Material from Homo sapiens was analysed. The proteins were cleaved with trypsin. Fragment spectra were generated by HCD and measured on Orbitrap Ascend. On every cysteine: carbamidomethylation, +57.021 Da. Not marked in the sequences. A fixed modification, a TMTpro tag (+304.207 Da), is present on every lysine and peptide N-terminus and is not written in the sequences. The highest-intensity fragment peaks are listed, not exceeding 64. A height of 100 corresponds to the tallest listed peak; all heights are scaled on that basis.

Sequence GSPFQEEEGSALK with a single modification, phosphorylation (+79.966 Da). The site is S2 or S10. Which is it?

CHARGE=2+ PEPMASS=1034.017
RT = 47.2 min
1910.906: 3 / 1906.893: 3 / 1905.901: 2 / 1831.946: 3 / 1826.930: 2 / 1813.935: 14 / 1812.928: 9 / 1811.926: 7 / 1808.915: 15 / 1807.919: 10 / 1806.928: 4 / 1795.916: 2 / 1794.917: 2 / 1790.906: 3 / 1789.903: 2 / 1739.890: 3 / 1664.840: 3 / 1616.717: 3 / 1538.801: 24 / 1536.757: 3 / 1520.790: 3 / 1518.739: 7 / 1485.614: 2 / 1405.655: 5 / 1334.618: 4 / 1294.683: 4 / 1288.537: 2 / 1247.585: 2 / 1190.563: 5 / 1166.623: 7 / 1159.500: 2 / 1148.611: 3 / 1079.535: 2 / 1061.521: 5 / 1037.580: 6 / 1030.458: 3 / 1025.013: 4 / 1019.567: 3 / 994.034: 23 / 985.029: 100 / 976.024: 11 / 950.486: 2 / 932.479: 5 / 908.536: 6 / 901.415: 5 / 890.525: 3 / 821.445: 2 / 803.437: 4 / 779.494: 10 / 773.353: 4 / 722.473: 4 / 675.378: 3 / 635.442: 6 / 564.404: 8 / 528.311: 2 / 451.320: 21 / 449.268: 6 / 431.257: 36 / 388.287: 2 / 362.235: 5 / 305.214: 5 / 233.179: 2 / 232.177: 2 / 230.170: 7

Evidence: y5 at 779.494, y8 at 1166.623 and y11 at 1538.801. Fits S2. Does not fit S10. The modified residue is S2: GS(+79.97)PFQEEEGSALK.

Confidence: confident, 99%
Ions assigned: 985.03 precursor-H3PO4(2+); 431.26 b2-H3PO4; 1538.80 y11; 451.32 y1; 779.49 y5; 564.40 y2; 1166.62 y8; 1518.74 b12-H3PO4; 908.54 y6; 1037.58 y7; 635.44 y3; 932.48 b6-H3PO4; 1190.56 b8-H3PO4; 362.24 b1; 1405.66 b11-H3PO4; 305.21 tag ion; 901.42 b5; 1061.52 b7-H3PO4; 803.44 b5-H3PO4; 1334.62 b10-H3PO4; 1025.01 precursor-H2O(2+); 1294.68 y9; 722.47 y4; 773.35 b4; 675.38 b4-H3PO4; 890.53 y6-H2O; 1616.72 b12; 1030.46 b6; 1019.57 y7-H2O; 1148.61 y8-H2O; 1520.79 y11-H2O; 1159.50 b7; 1288.54 b8; 1247.59 b9-H3PO4; 528.31 b3-H3PO4; 1485.61 b11-H2O